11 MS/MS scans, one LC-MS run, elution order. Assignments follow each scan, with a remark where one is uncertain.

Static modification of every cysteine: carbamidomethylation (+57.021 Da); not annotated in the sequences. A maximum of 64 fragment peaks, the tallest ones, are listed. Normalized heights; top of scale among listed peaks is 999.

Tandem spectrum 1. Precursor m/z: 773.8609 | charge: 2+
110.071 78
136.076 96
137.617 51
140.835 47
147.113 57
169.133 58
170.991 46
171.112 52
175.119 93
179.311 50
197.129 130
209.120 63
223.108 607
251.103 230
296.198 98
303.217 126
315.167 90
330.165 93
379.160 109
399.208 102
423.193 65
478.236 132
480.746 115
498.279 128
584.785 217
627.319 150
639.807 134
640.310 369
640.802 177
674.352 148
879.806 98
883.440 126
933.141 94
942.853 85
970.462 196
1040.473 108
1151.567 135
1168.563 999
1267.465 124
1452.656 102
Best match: SYQPTSSAYSGDRK
Posterior probability: 90%
Mass error: +0.8 ppm
Explained intensity: 46%
Precursor neutral mass: 1545.707 Da
Explained peaks:
147.113: y(1)
303.217: y(2)
970.462: y(9)
1168.563: y(11)
584.785: y(11)++
251.103: b(2)
379.160: b(3)
639.807: y(12)-H2O++
223.108: a(2)
136.076: immonium Y

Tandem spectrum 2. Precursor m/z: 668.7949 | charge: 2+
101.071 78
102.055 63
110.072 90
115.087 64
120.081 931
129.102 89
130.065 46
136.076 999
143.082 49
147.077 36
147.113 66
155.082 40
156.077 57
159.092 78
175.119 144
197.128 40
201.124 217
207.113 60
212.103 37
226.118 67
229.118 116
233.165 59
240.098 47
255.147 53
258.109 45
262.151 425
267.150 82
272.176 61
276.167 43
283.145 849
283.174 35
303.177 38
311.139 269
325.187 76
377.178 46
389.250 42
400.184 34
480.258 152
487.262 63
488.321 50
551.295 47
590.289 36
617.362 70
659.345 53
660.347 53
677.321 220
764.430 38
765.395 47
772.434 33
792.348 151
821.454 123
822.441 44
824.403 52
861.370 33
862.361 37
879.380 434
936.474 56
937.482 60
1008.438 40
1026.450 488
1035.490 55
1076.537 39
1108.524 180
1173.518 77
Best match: YFFSDSNVDSR
Posterior probability: 99%
Mass error: +1.6 ppm
Explained intensity: 62%
Precursor neutral mass: 1335.575 Da
Explained peaks:
175.119: y(1)
262.151: y(2)
377.178: y(3)
590.289: y(5)
677.321: y(6)
792.348: y(7)
879.380: y(8)
1026.450: y(9)
1173.518: y(10)
311.139: b(2)
861.370: y(8)-H2O
862.361: y(8)-NH3
1008.438: y(9)-H2O
283.145: a(2)
120.081: immonium F
136.076: immonium Y

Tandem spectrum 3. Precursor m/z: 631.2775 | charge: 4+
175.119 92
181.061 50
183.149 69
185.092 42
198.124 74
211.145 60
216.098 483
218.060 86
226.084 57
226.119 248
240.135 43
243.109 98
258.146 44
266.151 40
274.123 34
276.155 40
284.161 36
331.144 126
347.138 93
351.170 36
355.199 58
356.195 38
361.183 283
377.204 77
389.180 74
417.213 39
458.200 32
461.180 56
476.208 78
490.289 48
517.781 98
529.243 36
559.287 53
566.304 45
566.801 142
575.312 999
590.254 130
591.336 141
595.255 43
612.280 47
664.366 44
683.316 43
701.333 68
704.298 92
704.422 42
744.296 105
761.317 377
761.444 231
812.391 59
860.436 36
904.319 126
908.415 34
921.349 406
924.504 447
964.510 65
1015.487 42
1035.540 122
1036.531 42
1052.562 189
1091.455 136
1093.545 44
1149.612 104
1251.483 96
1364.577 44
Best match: TNMPSVASQNQLCGLCGNNDGER
Posterior probability: 99%
Mass error: +2.6 ppm
Explained intensity: 43%
Precursor neutral mass: 2521.081 Da
Explained peaks:
175.119: y(1)
361.183: y(3)
476.208: y(4)
590.254: y(5)
704.298: y(6)
761.317: y(7)
921.349: y(8)
461.180: y(8)++
1091.455: y(10)
1251.483: y(11)
1364.577: y(12)
216.098: b(2)
347.138: b(3)
701.333: b(7)
458.200: y(4)-H2O
744.296: y(7)-NH3
904.319: y(8)-NH3
612.280: b(6)-H2O
683.316: b(7)-H2O
240.135: internal SVA-H2O
258.146: internal SVA
266.151: internal PSV-H2O
284.161: internal PSV
331.144: internal LCG
355.199: internal PSVA
356.195: internal NQL
Further peaks fit a co-eluting peptide: IPQYGITLTEK, 2+, precursor 631.85. Ions: b(2) 211.145, y(2) 276.155, y(3) 377.204, y(4) 490.289, b(5) 559.287, y(5) 591.336, y(6) 704.422, y(7) 761.444, y(8) 924.504, y(9) 1052.562, y(10) 1149.612

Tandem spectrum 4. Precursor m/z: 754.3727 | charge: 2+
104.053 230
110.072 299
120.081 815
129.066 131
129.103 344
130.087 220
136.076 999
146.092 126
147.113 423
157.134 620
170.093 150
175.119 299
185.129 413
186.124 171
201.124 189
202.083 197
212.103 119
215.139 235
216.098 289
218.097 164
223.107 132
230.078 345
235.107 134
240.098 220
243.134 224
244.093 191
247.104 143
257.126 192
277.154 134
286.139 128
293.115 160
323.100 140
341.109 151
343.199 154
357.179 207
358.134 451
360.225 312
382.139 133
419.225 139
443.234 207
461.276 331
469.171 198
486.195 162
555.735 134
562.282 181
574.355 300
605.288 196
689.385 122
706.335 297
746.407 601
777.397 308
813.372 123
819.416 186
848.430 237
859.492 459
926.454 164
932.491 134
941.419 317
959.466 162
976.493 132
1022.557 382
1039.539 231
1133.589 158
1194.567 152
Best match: NDQQYLGDLTNVK
Posterior probability: 99%
Mass error: -0.4 ppm
Explained intensity: 40%
Precursor neutral mass: 1506.731 Da
Explained peaks:
147.113: y(1)
360.225: y(3)
461.276: y(4)
574.355: y(5)
689.385: y(6)
746.407: y(7)
859.492: y(8)
1022.557: y(9)
230.078: b(2)
358.134: b(3)
486.195: b(4)
129.103: y(1)-H2O
130.087: y(1)-NH3
343.199: y(3)-NH3
1133.589: y(10)-NH3
341.109: b(3)-NH3
469.171: b(4)-NH3
202.083: a(2)
286.139: internal LGD
136.076: immonium Y

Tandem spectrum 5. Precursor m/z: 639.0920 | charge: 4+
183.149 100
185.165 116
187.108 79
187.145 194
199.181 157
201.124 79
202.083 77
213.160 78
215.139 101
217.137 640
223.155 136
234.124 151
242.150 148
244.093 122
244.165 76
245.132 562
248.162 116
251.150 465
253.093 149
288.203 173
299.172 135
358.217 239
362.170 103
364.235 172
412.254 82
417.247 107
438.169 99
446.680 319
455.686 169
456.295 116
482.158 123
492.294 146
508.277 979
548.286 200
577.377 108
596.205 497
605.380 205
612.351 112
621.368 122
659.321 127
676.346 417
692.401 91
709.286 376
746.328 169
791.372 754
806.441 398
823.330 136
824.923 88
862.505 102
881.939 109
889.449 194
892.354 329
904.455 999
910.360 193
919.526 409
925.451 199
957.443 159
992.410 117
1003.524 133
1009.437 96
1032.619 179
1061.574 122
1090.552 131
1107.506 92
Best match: LHLAGLVSDGGVHSHIDHMFALVK
Posterior probability: 90%
Mass error: +2.6 ppm
Explained intensity: 11%
Precursor neutral mass: 2552.339 Da
Explained peaks:
577.377: y(5)
881.939: y(16)++
925.451: y(17)++
251.150: b(2)
364.235: b(3)
492.294: b(5)
605.380: b(6)
223.155: a(2)
Further peaks fit a co-eluting peptide: HDNDNLNSVIDQMELR, 3+, precursor 638.30. Ions: b(2) 253.093, y(2) 288.203, y(3) 417.247, y(4) 548.286, b(5) 596.205, y(5) 676.346, b(6) 709.286, y(6) 791.372, b(7) 823.330, y(7) 904.455, b(8) 910.360, y(8) 1003.524, b(9) 1009.437, y(9) 1090.552

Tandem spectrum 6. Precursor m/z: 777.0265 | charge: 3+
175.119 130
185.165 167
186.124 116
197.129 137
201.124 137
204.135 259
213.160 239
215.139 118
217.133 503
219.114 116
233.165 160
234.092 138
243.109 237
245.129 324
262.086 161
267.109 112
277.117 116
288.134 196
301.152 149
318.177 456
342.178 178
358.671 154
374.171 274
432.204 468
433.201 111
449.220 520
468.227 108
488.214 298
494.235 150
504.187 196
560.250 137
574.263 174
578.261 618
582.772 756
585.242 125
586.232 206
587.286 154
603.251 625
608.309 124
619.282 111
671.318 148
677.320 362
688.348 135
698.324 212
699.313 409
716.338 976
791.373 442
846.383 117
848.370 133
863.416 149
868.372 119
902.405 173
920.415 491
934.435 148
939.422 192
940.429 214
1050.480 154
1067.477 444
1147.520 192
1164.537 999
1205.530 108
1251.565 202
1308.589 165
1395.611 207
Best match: CTNGAVLFASGSPFENVEMNGK
Posterior probability: 99%
Mass error: +2.7 ppm
Explained intensity: 80%
Precursor neutral mass: 2328.058 Da
Explained peaks:
204.135: y(2)
318.177: y(3)
449.220: y(4)
578.261: y(5)
677.320: y(6)
791.373: y(7)
920.415: y(8)
1067.477: y(9)
1164.537: y(10)
582.772: y(10)++
1251.565: y(11)
1308.589: y(12)
1395.611: y(13)
698.324: y(13)++
262.086: b(2)
504.187: b(5)
603.251: b(6)
716.338: b(7)
863.416: b(8)
934.435: b(9)
186.124: y(2)-H2O
301.152: y(3)-NH3
560.250: y(5)-H2O
902.405: y(8)-H2O
574.263: y(10)-NH3++
585.242: b(6)-H2O
586.232: b(6)-NH3
699.313: b(7)-NH3
846.383: b(8)-NH3
1147.520: b(12)-H2O
234.092: a(2)
688.348: a(7)
185.165: internal VL-CO
213.160: internal VL
217.133: internal PF-CO
219.114: internal FA
243.109: internal NGA
245.129: internal PF
277.117: internal FE
342.178: internal NGAV
374.171: internal PFE
488.214: internal PFEN
587.286: internal PFENV

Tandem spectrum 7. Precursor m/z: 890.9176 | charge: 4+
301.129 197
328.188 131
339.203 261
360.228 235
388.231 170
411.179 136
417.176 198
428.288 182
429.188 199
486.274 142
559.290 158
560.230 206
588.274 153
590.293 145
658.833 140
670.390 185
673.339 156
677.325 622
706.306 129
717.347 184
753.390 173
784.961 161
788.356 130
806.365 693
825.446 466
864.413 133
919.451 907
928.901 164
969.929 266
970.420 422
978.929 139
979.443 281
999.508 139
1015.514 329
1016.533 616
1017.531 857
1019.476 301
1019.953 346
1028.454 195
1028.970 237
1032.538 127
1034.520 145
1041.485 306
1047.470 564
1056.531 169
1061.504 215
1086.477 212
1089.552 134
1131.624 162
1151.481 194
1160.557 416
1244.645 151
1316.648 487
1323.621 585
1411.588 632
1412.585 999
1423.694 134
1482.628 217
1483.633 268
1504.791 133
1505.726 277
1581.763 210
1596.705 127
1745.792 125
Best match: HYQMPLNSDIHFDQETVPFGDGILESSDNVR
Posterior probability: 90%
Mass error: +2.8 ppm
Explained intensity: 36%
Precursor neutral mass: 3559.641 Da
Explained peaks:
388.231: y(3)
590.293: y(5)
677.325: y(6)
806.365: y(7)
919.451: y(8)
1032.538: y(9)
1089.552: y(10)
1505.726: y(14)
301.129: b(2)
429.188: b(3)
560.230: b(4)
1086.477: b(9)
978.929: b(16)++
1028.454: b(17)++
788.356: y(7)-H2O
1015.514: y(9)-NH3
411.179: b(3)-H2O
969.929: b(16)-H2O++
970.420: b(16)-NH3++
1019.476: b(17)-H2O++
1019.953: b(17)-NH3++
417.176: internal PFGD

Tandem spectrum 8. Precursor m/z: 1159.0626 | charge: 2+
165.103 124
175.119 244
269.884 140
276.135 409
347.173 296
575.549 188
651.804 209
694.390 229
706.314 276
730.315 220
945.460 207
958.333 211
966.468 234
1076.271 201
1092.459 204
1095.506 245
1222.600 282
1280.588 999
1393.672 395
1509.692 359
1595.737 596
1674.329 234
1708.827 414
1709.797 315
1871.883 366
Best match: VAFQYLSDIGQEFLNENSSR
Posterior probability: 90%
Mass error: +3.6 ppm
Explained intensity: 63%
Precursor neutral mass: 2316.111 Da
Explained peaks:
175.119: y(1)
706.314: y(6)
966.468: y(8)
1095.506: y(9)
1280.588: y(11)
1393.672: y(12)
1595.737: y(14)
1708.827: y(15)
1871.883: y(16)
1222.600: b(11)
276.135: internal FQ
347.173: internal AFQ

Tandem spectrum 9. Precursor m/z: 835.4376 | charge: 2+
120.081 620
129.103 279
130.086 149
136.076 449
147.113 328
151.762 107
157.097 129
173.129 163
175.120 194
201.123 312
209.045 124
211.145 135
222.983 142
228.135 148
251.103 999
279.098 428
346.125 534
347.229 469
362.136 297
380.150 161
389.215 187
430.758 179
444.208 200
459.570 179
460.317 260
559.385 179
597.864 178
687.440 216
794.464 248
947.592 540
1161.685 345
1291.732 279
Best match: DYTEDVLFQVLSLK
Posterior probability: 99%
Mass error: -0.2 ppm
Explained intensity: 75%
Precursor neutral mass: 1668.861 Da
Explained peaks:
147.113: y(1)
347.229: y(3)
460.317: y(4)
559.385: y(5)
687.440: y(6)
947.592: y(8)
1161.685: y(10)
279.098: b(2)
380.150: b(3)
129.103: y(1)-H2O
130.086: y(1)-NH3
362.136: b(3)-H2O
251.103: a(2)
173.129: internal LS-CO
201.123: internal LS
228.135: internal QV
346.125: internal TED
120.081: immonium F
136.076: immonium Y

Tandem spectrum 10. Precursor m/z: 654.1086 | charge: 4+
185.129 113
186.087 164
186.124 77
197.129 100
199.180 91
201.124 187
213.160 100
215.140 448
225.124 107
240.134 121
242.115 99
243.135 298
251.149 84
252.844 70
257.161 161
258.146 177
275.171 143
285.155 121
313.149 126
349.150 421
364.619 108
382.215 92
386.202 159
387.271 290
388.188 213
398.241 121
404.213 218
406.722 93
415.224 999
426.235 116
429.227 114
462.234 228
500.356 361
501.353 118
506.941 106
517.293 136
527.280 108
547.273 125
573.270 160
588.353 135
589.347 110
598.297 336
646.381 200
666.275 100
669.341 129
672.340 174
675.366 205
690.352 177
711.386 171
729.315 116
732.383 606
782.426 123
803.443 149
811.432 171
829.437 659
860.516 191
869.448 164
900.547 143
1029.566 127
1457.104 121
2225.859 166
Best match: ELYGQVIIAFEHLASLPGSAIEQK
Posterior probability: 90%
Mass error: +7.8 ppm
Explained intensity: 64%
Precursor neutral mass: 2612.405 Da
Explained peaks:
275.171: y(2)
404.213: y(3)
517.293: y(4)
675.366: y(6)
732.383: y(7)
829.437: y(8)
415.224: y(8)++
1029.566: y(10)
243.135: b(2)
690.352: b(6)
803.443: b(7)
257.161: y(2)-H2O
258.146: y(2)-NH3
386.202: y(3)-H2O
811.432: y(8)-H2O
225.124: b(2)-H2O
388.188: b(3)-H2O
573.270: b(5)-H2O
672.340: b(6)-H2O
215.140: a(2)
185.129: internal IA
186.087: internal GQ
201.124: internal SL
213.160: internal VI
242.115: internal PGS
251.149: internal HL
285.155: internal GQV
313.149: internal PGSA
349.150: internal YGQ
398.241: internal GQVI
426.235: internal PGSAI
462.234: internal LYGQ

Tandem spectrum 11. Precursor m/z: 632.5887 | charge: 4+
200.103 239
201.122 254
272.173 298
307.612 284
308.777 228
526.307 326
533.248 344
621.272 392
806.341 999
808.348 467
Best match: AQVQVVAGTNTVLEVLVGESTCPR
Posterior probability: 60%
Precursor neutral mass: 2526.326 Da
Explained peaks:
272.173: y(2)
533.248: y(4)
806.341: y(7)
200.103: b(2)
526.307: b(5)
201.122: internal TV

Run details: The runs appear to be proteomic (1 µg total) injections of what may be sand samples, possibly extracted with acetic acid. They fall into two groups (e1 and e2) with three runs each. The digest was prepared with trypsin. Fragmentation mode: HCD.